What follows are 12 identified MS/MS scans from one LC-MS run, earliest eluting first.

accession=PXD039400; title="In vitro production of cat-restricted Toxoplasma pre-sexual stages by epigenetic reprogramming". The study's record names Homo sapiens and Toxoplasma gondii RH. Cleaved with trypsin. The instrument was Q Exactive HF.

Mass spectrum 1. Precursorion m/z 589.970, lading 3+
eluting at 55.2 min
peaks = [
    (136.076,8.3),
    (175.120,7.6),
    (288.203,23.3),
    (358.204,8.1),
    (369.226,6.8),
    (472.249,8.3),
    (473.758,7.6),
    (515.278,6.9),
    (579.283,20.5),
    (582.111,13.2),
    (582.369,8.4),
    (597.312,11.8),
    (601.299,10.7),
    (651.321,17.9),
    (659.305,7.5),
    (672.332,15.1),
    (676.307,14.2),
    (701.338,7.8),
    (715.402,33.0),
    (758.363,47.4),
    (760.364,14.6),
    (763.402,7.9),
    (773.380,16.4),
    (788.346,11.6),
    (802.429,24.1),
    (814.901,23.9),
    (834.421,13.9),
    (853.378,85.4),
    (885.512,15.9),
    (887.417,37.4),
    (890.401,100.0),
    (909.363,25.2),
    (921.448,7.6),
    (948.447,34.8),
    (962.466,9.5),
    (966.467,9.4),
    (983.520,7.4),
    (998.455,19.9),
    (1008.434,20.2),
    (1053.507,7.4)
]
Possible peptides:
1. NRPPADSDLSPSEIAAK (probable)
Ion assignments: y7 (715.402), y7++ (358.204), y8 (802.429), b6 (651.321), b8 (853.378), b9 (966.467), b10 (1053.507), b9-H2O (948.447)

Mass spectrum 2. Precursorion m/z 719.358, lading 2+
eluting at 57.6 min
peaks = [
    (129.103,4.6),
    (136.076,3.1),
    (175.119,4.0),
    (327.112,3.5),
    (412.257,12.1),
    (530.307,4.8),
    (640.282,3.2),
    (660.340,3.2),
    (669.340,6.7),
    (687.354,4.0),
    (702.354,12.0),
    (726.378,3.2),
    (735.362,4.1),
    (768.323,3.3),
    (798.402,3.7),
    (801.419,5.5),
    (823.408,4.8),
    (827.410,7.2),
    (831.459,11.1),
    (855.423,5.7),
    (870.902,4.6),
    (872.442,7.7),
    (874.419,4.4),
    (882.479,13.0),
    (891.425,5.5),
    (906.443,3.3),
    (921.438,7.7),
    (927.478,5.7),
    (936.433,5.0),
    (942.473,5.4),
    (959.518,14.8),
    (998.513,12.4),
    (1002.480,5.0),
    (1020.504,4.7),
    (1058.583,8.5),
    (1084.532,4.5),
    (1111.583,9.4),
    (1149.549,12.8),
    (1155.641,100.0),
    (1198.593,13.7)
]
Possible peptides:
1. (ac)-M(ox)HLAEEVSAPPAK (probable)
Ion assignments: y4 (412.257), y9 (927.478), y10 (998.513), y11 (1111.583), b2 (327.112), b5 (640.282), y1-H2O (129.103), b8-CH4SO (891.425), precursor-CH4SO++ (687.354)
Looks chimeric with: GAFAASGTC(cam)HGGPDAVGDGLGQR (3+), giving y1 (175.119), y5 (530.307), y7 (702.354), y8 (801.419), y11 (1084.532)

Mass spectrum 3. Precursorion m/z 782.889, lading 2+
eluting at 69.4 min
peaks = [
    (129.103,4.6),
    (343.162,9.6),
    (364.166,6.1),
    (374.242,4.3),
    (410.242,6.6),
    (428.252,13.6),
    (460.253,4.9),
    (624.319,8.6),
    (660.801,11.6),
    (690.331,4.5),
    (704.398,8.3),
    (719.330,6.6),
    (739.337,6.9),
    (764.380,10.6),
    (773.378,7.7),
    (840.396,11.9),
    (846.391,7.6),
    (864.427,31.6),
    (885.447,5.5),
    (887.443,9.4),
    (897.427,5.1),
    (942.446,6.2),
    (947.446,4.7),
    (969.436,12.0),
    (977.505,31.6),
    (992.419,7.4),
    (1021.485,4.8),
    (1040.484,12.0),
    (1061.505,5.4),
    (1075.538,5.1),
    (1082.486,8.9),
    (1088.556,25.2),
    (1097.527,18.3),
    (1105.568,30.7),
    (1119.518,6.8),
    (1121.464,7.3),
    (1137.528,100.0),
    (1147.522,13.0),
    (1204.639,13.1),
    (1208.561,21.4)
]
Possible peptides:
1. IDKAPAETDFLC(cam)GK (secure)
Ion assignments: y3 (364.166), y5 (624.319), y7 (840.396), y8 (969.436), y9 (1040.484), y10 (1137.528), y11 (1208.561), b4 (428.252), y1-H2O (129.103), y10-H2O (1119.518), b4-H2O (410.242)

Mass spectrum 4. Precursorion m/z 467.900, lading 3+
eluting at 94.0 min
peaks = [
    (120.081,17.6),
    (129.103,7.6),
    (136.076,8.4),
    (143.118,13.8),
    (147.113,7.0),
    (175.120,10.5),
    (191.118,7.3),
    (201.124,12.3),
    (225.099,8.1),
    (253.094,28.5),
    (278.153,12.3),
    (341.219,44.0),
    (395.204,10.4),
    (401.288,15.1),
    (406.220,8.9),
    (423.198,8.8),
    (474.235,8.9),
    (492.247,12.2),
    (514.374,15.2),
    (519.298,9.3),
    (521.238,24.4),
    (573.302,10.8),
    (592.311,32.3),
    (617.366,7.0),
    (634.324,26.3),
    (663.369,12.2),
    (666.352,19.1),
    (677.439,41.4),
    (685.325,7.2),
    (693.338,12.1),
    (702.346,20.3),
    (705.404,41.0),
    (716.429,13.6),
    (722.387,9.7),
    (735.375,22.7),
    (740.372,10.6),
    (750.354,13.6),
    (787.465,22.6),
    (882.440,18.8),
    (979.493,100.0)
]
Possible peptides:
1. GLDHPFTLNEMK (secure)
Ion assignments: y1 (147.113), y2 (278.153), y4 (521.238), y5 (634.324), y6 (735.375), y7 (882.440), y8 (979.493), b4 (423.198), y1-H2O (129.103), b7-H2O (750.354), a2 (143.118), a4 (395.204), PFTLN internal (573.302), PFTLNE internal (702.346), imm(F) (120.081)

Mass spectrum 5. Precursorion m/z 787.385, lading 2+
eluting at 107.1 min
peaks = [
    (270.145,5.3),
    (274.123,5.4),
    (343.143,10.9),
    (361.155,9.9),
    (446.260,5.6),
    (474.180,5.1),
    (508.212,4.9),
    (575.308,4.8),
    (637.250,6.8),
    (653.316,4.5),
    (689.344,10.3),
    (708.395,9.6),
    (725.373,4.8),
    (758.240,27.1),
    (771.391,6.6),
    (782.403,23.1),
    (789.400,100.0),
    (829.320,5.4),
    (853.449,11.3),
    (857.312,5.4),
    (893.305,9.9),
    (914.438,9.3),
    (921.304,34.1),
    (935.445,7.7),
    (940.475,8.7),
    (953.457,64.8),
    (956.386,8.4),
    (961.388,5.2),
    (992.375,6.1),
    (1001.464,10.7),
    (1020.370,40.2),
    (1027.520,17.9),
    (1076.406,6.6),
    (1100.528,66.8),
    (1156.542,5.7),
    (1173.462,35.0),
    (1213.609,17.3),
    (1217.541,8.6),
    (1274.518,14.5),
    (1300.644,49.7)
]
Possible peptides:
1. LC(cam)SLFYTNEEVAK (secure)
Ion assignments: y4 (446.260), y5 (575.308), y6 (689.344), y8 (953.457), y9 (1100.528), y10 (1213.609), y11 (1300.644), b2 (274.123), b3 (361.155), y8-H2O (935.445), b3-H2O (343.143), TNEE internal (474.180)
Looks chimeric with: NSVTPDMMEEMYK (2+), giving y7 (961.388), y8 (1076.406), y9 (1173.462), y10 (1274.518)

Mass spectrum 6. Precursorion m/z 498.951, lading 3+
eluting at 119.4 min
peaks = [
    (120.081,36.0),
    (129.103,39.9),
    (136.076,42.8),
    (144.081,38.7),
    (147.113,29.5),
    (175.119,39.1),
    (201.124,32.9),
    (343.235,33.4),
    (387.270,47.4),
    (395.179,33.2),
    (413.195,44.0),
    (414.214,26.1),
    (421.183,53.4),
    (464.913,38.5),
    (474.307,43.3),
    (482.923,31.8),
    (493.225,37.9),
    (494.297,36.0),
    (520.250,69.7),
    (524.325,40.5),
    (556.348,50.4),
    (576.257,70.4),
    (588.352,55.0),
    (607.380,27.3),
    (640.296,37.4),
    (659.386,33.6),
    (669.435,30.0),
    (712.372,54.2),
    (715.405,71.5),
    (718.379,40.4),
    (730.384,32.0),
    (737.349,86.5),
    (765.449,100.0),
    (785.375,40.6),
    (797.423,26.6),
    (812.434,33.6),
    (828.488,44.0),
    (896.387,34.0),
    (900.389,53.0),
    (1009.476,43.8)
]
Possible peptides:
1. VPHDAPLSALYIAK (probable)
Ion assignments: y1 (147.113), y4 (494.297), y5 (607.380), y7 (765.449), b5 (520.250), b7 (730.384), y1-H2O (129.103), y2-NH3 (201.124), b7-H2O (712.372), PHDA internal (421.183), imm(Y) (136.076)

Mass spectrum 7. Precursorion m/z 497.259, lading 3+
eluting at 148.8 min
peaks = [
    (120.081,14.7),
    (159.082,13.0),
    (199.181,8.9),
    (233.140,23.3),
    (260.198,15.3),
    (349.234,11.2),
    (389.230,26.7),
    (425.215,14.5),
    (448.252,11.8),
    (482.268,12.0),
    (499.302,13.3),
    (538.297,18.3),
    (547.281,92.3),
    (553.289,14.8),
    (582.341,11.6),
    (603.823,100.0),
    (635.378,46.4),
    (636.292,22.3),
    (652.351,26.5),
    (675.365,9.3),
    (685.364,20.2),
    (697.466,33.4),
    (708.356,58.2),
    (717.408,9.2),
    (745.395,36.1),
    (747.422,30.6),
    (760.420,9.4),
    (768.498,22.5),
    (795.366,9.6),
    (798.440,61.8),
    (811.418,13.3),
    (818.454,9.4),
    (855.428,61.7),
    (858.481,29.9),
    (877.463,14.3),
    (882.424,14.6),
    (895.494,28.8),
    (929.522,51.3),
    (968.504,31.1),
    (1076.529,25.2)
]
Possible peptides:
1. DAPLGGSDWIFRR (probable)
Ion assignments: y5++ (389.230), y9++ (547.281), y10++ (603.823), y11++ (652.351), y5-NH3 (760.420), y9-NH3 (1076.529), imm(F) (120.081)

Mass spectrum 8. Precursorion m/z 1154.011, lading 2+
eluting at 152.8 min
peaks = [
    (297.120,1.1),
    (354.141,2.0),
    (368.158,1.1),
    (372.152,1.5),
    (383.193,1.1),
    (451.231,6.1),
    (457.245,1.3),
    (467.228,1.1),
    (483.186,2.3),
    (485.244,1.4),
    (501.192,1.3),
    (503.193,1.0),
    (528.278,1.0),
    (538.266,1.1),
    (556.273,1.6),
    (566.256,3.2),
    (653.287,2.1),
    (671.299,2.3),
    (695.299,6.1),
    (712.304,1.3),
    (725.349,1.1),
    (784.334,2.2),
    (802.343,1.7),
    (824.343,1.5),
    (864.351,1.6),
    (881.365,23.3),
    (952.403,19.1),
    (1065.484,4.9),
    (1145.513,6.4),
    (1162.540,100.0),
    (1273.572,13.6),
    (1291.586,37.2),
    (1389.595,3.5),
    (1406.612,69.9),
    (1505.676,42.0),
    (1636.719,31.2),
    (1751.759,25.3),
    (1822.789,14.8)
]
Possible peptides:
1. GLEGGAADMVDEPLAGEEDFER (secure)
Ion assignments: y3 (451.231), y4 (566.256), y5 (695.299), y6 (824.343), y7 (881.365), y8 (952.403), y9 (1065.484), y10 (1162.540), y11 (1291.586), y12 (1406.612), y13 (1505.676), y14 (1636.719), y15 (1751.759), y16 (1822.789), b7 (556.273), b8 (671.299), b9 (802.343), y11-H2O (1273.572), y12-NH3 (1389.595), b6-H2O (467.228), b7-H2O (538.266), b8-H2O (653.287), b9-H2O (784.334), a7 (528.278)

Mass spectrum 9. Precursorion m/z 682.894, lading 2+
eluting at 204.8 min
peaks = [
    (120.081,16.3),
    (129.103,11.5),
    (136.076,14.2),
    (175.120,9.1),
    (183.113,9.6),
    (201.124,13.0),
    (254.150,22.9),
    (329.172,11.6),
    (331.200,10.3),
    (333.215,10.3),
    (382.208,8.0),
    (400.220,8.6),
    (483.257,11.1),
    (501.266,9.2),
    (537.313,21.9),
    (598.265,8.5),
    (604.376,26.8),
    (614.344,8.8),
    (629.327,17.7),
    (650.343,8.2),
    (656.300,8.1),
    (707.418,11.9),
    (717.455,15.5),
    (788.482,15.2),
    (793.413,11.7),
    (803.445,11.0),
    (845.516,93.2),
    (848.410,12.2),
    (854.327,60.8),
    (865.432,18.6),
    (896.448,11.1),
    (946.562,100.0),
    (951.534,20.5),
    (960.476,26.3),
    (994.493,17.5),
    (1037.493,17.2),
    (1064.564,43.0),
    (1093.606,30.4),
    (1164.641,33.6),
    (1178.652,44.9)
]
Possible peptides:
1. LSAFTGALSAIVSK (secure)
Ion assignments: y3 (333.215), y6 (604.376), y7 (717.455), y8 (788.482), y9 (845.516), y10 (946.562), b2 (201.124), y1-H2O (129.103), b2-H2O (183.113), b3-H2O (254.150), imm(F) (120.081)

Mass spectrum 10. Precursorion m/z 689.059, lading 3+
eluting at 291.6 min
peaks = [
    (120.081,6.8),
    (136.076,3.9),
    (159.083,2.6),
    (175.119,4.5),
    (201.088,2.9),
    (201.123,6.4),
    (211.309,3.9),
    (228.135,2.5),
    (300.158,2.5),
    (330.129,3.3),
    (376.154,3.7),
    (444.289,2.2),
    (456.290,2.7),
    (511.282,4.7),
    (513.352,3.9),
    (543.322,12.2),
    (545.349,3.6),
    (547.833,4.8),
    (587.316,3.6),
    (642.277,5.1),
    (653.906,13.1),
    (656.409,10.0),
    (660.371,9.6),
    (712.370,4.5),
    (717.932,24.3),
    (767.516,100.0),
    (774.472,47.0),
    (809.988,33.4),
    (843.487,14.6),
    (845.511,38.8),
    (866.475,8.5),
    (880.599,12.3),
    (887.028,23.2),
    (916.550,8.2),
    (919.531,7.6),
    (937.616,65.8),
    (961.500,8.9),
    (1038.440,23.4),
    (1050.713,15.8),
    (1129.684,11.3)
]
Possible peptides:
1. DLM(ox)AALQVLVGLPRPGGVSR (probable)
Ion assignments: y1 (175.119), y13++ (653.906), y14++ (717.932), y15++ (774.472), y16++ (809.988), y17++ (845.511), b3 (376.154), a2 (201.123)

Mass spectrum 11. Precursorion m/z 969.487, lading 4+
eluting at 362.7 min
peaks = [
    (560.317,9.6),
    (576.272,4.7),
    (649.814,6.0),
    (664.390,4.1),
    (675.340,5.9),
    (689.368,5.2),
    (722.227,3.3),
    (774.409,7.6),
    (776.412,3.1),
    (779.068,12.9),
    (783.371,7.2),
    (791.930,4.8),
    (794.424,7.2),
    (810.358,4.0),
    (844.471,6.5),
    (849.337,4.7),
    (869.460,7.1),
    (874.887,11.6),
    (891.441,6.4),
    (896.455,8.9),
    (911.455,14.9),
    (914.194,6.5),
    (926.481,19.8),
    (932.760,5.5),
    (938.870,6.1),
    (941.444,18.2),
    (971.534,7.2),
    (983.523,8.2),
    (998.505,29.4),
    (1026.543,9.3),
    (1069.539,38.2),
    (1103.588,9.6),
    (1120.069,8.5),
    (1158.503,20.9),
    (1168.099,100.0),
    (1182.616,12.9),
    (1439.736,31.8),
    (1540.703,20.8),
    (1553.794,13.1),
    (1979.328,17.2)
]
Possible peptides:
1. AASTTAAALHASAESAEPGESLDALLEQLASHVDSLQGR (probable)
Ion assignments: y5 (560.317), y6 (675.340), y7 (774.409), y8 (911.455), y9 (998.505), y10 (1069.539), y11 (1182.616), y13 (1439.736), y17++ (926.481), y19++ (1026.543), y22++ (1168.099), y22+++ (779.068), b17 (1540.703)

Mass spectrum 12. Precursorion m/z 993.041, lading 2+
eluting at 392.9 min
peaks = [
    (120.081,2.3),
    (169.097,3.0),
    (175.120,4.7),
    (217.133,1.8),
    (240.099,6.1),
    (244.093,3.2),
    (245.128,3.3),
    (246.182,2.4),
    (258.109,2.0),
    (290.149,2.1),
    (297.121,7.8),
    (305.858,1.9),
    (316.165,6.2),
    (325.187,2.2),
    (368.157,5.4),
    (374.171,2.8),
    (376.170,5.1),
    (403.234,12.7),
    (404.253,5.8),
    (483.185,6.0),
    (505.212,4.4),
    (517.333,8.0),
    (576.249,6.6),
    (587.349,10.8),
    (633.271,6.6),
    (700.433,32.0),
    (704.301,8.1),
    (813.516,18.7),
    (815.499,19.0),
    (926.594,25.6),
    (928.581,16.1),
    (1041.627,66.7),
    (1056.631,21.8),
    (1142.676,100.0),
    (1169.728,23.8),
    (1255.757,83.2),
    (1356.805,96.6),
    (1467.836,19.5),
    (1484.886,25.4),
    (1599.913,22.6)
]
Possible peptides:
1. EQGADQTLTDLILAILDR (probable)
Ion assignments: y1 (175.120), y2 (290.149), y3 (403.234), y5 (587.349), y6 (700.433), y7 (813.516), y8 (926.594), y9 (1041.627), y10 (1142.676), y11 (1255.757), y12 (1356.805), y13 (1484.886), y14 (1599.913), b2 (258.109), y13-NH3 (1467.836), b2-H2O (240.099), b3-H2O (297.121), b4-H2O (368.157), b5-H2O (483.185), DQ internal (244.093)
Looks chimeric with: APFMEQLLQLAQVLGTVK (2+), giving b2 (169.097), y2 (246.182), b3 (316.165), y5 (517.333), b5 (576.249), b6 (704.301), y8 (815.499), y9 (928.581), y10 (1056.631), y11 (1169.728)